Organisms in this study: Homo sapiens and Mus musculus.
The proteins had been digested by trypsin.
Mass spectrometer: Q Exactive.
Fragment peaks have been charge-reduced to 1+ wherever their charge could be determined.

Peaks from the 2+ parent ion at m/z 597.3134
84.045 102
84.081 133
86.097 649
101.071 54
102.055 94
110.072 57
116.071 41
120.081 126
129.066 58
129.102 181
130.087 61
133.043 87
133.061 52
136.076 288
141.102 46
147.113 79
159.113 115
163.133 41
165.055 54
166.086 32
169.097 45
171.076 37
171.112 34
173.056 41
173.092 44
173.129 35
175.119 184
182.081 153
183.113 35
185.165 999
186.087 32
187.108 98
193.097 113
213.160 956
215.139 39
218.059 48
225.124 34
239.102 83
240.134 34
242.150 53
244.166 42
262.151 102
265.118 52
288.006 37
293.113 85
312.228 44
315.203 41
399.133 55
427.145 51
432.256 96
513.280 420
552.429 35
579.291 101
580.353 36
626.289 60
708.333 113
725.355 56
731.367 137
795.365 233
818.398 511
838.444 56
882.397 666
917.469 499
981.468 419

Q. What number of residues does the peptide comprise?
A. The peptide has 11 residues.

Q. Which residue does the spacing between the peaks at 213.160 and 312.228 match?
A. Here the gap is 99.068, a match for valine (V) with its residue mass of 99.068.

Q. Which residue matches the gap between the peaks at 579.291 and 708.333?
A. For a gap of 129.042, the match is glutamate (E), with residue mass 129.043.

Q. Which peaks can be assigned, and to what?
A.
- 175.119: y1
- 262.151: y2
- 432.256: y4
- 579.291: y5
- 708.333: y6
- 795.365: y7
- 882.397: y8
- 981.468: y9
- 213.160: b2
- 312.228: b3
- 731.367: y7-CH4SO
- 818.398: y8-CH4SO
- 917.469: y9-CH4SO
- 185.165: a2
- 159.113: internal-VS-CO
- 169.097: internal-VS-H2O
- 171.112: internal-GI
- 187.108: internal-VS
- 84.045: immonium E-H2O
- 86.097: immonium L/I
- 102.055: immonium E

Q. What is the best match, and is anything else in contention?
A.
* VLVSSEM[Oxidation]GISR - 99%

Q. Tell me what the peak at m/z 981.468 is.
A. Peak m/z 981.468 -> y9: the last 9 residues (VSSEMGISR), charge 1+.

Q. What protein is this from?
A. Serine/threonine/tyrosine-interacting-like protein 2 (STYXL2, Q5VZP5, Homo sapiens), residues 221 to 231 (other genes whose proteins hold it: 1).